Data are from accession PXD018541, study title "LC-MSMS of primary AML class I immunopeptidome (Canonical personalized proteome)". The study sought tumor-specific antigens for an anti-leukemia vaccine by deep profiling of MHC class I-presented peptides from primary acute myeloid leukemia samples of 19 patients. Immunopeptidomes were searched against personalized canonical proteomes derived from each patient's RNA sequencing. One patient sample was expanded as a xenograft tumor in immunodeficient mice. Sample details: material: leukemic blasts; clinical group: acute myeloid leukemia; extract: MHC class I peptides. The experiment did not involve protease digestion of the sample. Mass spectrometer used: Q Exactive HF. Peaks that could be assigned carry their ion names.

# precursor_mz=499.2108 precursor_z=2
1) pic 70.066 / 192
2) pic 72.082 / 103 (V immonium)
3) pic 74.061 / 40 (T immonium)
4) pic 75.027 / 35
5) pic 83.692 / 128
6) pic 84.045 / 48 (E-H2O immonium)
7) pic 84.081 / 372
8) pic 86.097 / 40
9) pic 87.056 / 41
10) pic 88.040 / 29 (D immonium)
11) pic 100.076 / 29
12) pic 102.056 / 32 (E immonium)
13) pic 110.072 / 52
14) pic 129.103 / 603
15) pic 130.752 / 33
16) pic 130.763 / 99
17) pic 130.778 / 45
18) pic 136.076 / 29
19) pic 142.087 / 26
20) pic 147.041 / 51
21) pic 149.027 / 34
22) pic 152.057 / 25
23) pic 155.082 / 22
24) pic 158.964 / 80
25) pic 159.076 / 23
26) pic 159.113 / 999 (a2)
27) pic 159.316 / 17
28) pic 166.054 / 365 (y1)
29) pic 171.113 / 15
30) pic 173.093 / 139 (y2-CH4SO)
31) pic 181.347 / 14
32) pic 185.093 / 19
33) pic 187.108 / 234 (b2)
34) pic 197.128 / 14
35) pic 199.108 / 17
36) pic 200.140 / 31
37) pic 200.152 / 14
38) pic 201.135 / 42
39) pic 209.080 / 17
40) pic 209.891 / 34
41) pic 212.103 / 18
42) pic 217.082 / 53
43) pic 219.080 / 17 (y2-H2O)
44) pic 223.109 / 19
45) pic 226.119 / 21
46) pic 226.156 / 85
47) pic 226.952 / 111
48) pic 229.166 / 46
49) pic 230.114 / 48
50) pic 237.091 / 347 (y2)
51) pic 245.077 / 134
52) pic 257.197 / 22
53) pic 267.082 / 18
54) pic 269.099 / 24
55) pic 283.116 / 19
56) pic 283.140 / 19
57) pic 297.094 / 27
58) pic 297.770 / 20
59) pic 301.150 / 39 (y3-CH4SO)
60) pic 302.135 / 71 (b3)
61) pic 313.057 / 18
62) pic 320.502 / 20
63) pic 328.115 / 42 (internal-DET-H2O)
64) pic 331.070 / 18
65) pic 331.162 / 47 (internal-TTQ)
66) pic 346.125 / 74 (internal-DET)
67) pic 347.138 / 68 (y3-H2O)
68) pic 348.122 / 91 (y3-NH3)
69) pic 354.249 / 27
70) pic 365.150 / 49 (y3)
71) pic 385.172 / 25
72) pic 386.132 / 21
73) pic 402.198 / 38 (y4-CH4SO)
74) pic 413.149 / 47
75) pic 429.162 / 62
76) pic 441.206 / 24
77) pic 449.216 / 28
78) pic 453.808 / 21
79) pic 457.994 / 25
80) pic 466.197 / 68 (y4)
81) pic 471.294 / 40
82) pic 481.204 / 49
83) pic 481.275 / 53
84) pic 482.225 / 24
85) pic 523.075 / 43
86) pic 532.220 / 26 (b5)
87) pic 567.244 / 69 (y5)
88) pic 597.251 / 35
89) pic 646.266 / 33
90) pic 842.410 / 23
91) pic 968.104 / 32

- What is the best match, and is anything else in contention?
  SVDETTQAM[Oxidation] (confidence 0.99)